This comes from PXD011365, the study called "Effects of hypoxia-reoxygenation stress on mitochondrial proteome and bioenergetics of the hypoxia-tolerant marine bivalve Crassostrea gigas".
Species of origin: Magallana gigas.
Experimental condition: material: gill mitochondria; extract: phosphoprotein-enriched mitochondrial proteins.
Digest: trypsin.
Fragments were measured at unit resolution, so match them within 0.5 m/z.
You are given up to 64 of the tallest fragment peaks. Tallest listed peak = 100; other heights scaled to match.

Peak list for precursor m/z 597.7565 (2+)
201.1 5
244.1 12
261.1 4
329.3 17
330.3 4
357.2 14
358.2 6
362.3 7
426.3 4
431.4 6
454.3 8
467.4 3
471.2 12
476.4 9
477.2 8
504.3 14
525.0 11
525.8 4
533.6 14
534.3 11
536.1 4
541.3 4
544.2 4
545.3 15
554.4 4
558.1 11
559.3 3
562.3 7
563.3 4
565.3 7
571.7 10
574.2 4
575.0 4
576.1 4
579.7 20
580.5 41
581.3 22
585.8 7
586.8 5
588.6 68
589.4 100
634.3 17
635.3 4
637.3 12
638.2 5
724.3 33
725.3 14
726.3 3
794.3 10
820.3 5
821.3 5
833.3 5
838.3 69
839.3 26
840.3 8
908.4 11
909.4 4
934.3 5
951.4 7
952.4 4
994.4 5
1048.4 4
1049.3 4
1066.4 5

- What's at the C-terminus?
  It is lysine (K).

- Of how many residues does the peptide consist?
  Residues: 11.

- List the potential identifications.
  GADINSC[Carbamidomethyl]DTNK (99%)

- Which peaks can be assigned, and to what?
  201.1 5 ?
244.1 12 b3
261.1 4 y2
329.3 17 a4
330.3 4 ?
357.2 14 b4
358.2 6 ?
362.3 7 y3
426.3 4 ?
431.4 6 ?
454.3 8 b5-NH3
467.4 3 ?
471.2 12 b5
476.4 9 y8(2+)
477.2 8 y4
504.3 14 ?
525.0 11 ?
525.8 4 ?
533.6 14 ?
534.3 11 ?
536.1 4 ?
541.3 4 b6-NH3
544.2 4 ?
545.3 15 ?
554.4 4 ?
558.1 11 ?
559.3 3 ?
562.3 7 ?
563.3 4 ?
565.3 7 ?
571.7 10 ?
574.2 4 ?
575.0 4 ?
576.1 4 ?
579.7 20 ?
580.5 41 ?
581.3 22 ?
585.8 7 ?
586.8 5 ?
588.6 68 p-H2O(2+)
589.4 100 ?
634.3 17 ?
635.3 4 ?
637.3 12 y5
638.2 5 y5+i
724.3 33 y6
725.3 14 y6+i
726.3 3 ?
794.3 10 ?
820.3 5 y7-H2O
821.3 5 ?
833.3 5 b8
838.3 69 y7
839.3 26 y7+i
840.3 8 ?
908.4 11 ?
909.4 4 ?
934.3 5 b9
951.4 7 y8
952.4 4 y8+i
994.4 5 ?
1048.4 4 ?
1049.3 4 ?
1066.4 5 y9

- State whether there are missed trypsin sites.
  Count: 0.

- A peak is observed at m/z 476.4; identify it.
  The signal at m/z 476.4 corresponds to y8(2+), namely the last 8 residues (INSCDTNK), charge 2+.

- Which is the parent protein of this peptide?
  Ankyrin-1 (CGI_10012020, K1PQ35), residues 720 to 730; number of other genes with the same peptide: 1.